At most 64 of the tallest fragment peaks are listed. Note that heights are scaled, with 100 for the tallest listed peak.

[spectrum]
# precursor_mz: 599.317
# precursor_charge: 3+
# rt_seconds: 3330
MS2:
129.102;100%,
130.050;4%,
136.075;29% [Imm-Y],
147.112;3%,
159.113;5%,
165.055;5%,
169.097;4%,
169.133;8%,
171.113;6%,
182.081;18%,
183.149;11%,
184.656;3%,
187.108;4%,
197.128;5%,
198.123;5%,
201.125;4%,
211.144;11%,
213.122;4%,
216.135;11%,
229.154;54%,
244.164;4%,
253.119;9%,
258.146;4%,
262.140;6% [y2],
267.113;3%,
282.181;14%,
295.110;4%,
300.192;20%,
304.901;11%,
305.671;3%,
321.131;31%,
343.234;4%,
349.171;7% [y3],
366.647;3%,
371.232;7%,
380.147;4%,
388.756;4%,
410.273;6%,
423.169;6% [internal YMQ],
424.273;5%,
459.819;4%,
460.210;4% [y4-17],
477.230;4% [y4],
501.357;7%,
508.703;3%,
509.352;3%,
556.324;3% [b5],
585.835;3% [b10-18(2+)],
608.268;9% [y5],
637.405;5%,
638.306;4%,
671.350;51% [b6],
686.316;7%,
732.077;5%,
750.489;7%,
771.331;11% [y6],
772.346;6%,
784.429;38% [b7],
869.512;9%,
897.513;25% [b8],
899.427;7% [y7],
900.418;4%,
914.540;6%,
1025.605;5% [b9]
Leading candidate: SNRVVDLIKYMQSKD
Probability: 0.99
Next best: none
Molecular formula: C77H130N22O25S | Calculated monoisotopic mass: 1794.9298 Da | Share of listed intensity explained: 31% | Cleavages seen: 9 of 14 | Taxon: Hermetia illucens | Observed mass: 1794.929 Da | Stretches of unproven order: S1-V5, K14-D15

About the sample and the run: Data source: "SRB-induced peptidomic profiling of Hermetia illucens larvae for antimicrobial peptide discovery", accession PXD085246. Sample species: Hermetia illucens. Experimental condition: material: whole larvae; time: fifth-instar larvae, 24 h after challenge; treatment: untreated control; extract: 8 M urea lysate, ultrafiltration filtrate (peptides). Undigested sample; no protease applied. Which instrument and fragmentation? Q Exactive HF-X and HCD.